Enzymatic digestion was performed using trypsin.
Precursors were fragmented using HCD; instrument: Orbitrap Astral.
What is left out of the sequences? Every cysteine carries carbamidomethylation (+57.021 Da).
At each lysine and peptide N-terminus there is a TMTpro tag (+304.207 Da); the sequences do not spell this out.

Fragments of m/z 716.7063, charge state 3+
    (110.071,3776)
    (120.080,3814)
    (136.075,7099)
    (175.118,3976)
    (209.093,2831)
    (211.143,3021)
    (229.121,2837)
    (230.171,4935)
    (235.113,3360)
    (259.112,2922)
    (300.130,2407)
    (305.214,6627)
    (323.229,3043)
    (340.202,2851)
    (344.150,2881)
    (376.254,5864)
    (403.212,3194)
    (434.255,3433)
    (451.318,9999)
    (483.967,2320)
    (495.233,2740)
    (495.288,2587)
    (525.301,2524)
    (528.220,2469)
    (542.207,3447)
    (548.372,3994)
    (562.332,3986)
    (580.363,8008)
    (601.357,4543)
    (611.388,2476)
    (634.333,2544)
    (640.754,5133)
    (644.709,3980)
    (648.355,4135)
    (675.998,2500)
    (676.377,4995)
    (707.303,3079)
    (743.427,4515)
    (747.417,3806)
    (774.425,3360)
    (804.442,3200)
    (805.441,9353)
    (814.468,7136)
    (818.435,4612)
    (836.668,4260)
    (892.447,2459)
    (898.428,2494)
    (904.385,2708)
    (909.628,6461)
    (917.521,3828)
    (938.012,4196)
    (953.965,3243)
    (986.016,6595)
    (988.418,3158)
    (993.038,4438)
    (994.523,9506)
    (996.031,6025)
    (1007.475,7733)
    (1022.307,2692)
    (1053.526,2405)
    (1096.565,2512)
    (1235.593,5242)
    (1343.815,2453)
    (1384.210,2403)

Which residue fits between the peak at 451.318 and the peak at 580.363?
The two peaks differ by 129.045; this matches glutamate (E), residue mass 129.043.

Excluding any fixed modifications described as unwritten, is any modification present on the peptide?
No modification to report.

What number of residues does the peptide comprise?
Peptide length = 13 residues.

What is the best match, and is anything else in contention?
AWNESDLDVAYEK (confidence 99%)

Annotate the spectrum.
y1 451.318, y2 580.363, y3 743.427, y4 814.468, b1 376.254, b2 562.332, b3 676.377, b5 892.447, b6 1007.475, b8 1235.593, Imm-Y 136.075, whole tag 305.214

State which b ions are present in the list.
b1, b2, b3, b5, b6 and b8.